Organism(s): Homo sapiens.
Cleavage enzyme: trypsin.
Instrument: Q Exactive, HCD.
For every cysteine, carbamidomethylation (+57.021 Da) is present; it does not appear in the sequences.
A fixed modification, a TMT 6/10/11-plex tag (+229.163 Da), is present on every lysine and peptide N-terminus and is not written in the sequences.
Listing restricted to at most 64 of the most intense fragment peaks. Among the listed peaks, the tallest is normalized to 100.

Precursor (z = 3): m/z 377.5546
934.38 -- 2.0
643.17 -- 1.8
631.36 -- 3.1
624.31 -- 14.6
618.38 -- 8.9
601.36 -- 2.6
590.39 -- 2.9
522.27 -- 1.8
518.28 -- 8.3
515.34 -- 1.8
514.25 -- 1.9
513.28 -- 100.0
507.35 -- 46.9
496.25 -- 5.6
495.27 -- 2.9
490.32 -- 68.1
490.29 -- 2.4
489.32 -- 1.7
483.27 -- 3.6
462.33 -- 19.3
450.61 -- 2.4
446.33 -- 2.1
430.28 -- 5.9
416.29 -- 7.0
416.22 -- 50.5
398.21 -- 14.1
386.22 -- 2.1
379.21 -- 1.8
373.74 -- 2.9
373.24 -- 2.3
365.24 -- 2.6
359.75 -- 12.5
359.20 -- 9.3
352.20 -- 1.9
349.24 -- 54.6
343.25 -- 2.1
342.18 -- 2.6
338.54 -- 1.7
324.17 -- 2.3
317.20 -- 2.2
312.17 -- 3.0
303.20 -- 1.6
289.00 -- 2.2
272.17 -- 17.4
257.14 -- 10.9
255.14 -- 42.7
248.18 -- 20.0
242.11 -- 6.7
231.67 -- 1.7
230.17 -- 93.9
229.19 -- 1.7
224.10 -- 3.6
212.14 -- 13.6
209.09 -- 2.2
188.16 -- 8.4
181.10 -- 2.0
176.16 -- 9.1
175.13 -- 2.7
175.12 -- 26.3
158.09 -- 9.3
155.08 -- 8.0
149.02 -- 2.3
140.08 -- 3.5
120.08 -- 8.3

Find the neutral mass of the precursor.
The expression (m/z − 1.00728) × 3 evaluates to 1129.642 Da.

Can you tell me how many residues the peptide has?
It has 8 residues.

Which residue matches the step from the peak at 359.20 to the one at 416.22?
gap=57.02; residue=glycine (G); residue mass=57.02

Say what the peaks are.
120.08  imm. F
155.08  int(PG)
158.09  y1-NH3
175.12  y1
224.10  int(PGS-H2O)
230.17  tag ion
242.11  int(PGS)
255.14  y2-NH3
257.14  y5^2
272.17  y2
312.17  y6-H2O^2
342.18  y3-NH3
349.24  a1
359.20  y3
398.21  y4-H2O
416.22  y4
462.33  a2
490.32  b2
495.27  y5-H2O
496.25  y5-NH3
513.28  y5
590.39  a3
601.36  b3-NH3
618.38  b3
624.31  y6-NH3

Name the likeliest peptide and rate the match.
FLQPGSPR
Conf.: 99%
Not ruled out: none close

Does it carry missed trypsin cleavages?
None present.